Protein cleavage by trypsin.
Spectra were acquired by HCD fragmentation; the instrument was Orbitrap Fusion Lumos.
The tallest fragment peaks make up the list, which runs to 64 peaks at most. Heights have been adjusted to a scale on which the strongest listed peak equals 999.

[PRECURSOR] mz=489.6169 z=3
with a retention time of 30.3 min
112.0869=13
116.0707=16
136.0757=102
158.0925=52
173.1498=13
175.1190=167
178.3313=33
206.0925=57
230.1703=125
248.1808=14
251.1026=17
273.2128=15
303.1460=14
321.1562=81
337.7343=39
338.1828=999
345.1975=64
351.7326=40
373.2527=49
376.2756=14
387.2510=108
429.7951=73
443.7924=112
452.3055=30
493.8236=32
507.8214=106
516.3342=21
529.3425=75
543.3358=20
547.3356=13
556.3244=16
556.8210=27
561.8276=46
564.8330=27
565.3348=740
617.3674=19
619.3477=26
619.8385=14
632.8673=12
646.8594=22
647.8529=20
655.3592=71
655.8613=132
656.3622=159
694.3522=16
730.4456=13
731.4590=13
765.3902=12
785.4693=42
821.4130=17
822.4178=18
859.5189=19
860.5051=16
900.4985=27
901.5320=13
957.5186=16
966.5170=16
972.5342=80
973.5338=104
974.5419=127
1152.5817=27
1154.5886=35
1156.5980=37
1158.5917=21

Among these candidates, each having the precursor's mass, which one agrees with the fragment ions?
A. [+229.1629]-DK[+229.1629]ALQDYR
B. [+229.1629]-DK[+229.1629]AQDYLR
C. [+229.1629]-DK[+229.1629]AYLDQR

It's A: [+229.1629]-DK[+229.1629]ALQDYR. Compare the matched b and y ions: 11 for A, 8 for B and 8 for C.

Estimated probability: 99%
Fragment annotation: {"112.0869": "Imm-R-NH3", "136.0757": "Imm-Y", "158.0925": "y1-NH3", "175.1190": "y1", "230.1703": "cleaved tag", "321.1562": "y2-NH3", "338.1828": "y2", "345.1975": "b1", "351.7326": "b2²⁺", "387.2510": "b3²⁺", "443.7924": "b4²⁺", "507.8214": "b5²⁺", "556.3244": "b6-H2O²⁺", "556.8210": "b6-NH3²⁺", "561.8276": "y7²⁺", "565.3348": "b6²⁺", "694.3522": "y5", "765.3902": "y6"}